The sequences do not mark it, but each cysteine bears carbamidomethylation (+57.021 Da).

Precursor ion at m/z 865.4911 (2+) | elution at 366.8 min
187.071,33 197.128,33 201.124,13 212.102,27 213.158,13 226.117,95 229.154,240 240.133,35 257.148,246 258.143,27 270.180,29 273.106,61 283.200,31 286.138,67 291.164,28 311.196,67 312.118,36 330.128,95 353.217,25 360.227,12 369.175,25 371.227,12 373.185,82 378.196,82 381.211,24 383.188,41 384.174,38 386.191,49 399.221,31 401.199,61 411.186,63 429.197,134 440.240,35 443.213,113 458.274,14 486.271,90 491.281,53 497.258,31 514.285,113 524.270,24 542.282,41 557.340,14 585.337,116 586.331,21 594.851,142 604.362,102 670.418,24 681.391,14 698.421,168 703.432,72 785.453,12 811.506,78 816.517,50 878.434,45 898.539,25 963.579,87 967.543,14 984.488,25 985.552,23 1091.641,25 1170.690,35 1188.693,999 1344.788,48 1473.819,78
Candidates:
1. IE(me)EGVPQFLVLISSGK (confidence 90%)
Modifications: methylation on E2 | Calculated monoisotopic mass: 1728.9662 Da | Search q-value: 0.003 | Observed mass: 1728.968 Da | Order taken from the database: I1-E2, S14-K16
Assignments: internal-EG (187.071), internal-VP (197.128), internal-IS (201.124), internal-LV (213.158), internal-PQ (226.117), a2 (229.154), b2 (257.148), internal-E(me)E (273.106), internal-EGV (286.138), y3 (291.164), internal-E(me)EG-18 (312.118), internal-E(me)EG (330.128), internal-FLV (360.227), internal-PQF (373.185), y4 (378.196), internal-EGVP (383.188), b3 (386.191), internal-E(me)EGV (429.197), b4 (443.213), internal-PQFL (486.271), y5 (491.281), a5 (514.285), b5-18 (524.270), b5 (542.282), internal-PQFLV (585.337), y11-17^2 (586.331), y11^2 (594.851), y6 (604.362), internal-PQFLVL (698.421), y7 (703.432), y8 (816.517), y9 (963.579), y10 (1091.641), y11-18 (1170.690), y11 (1188.693), y13 (1344.788), y14 (1473.819)

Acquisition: The sample under study is from Homo sapiens. Experimental condition: strain: adipose tissue-derived mesenchymal stem cells (passage 4); material: small extracellular vesicles from culture supernatant; treatment: interferon gamma pre-conditioning; medium: serum-free advanced DMEM with GlutaMAX; time: 48 h conditioning; extract: ultracentrifugation-enriched small extracellular vesicles, tryptic digest. The digesting enzyme was trypsin. The instrument in this experiment was Q Exactive HF.